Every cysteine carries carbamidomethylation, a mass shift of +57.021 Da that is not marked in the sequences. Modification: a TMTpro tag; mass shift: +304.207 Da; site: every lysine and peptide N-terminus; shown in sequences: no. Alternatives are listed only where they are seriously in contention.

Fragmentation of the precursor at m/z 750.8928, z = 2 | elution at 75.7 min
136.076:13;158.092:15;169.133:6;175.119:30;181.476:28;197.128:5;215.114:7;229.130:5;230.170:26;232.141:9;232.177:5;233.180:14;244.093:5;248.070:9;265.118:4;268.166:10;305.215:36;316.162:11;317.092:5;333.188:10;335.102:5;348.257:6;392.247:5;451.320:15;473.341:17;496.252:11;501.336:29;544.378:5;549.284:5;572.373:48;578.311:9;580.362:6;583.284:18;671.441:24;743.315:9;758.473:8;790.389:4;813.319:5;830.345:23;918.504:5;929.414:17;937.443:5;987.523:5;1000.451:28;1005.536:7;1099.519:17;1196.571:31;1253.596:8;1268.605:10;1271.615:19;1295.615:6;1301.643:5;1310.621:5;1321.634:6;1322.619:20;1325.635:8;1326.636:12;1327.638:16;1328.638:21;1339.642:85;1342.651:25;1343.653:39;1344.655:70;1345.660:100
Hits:
#1 PVAVSCSYTGR 99%
Modifications: only the fixed ones; Molecular formula: C58[13C]7H106N16[15N]2O20S; Monoisotopic mass: 1499.7727 Da; Error: -1.1 ppm; Explained intensity: 39%; Bond coverage: 10 of 10; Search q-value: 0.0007; Precursor neutral mass: 1499.771 Da
Fragment ions:
y1 175.119
y2 232.141
y3 333.188
y4 496.252
y5 583.284
y6 743.315
y7 830.345
y8 929.414
y9 1000.451
y10 1099.519
b2 501.336
b3 572.373
b4 671.441
b5 758.473
b6 918.504
b7 1005.536
y1-NH3 158.092
y2-NH3 215.114
y3-NH3 316.162
y7-NH3 813.319
b7-H2O 987.523
a2 473.341
a3 544.378
internal-SCS-H2O 317.092
internal-SCS 335.102
imm Y 136.076
cleaved tag 305.215

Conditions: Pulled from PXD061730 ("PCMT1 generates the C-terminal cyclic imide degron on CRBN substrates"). Species in the dataset: Homo sapiens and Mus musculus. The sample: run type: fraction series; material: hippocampus; tmt channels: wild type and Crbn knockout mice (4 each); fraction: 14. Enzyme used for proteolysis: trypsin. Precursors were fragmented using HCD; instrument: Orbitrap Eclipse.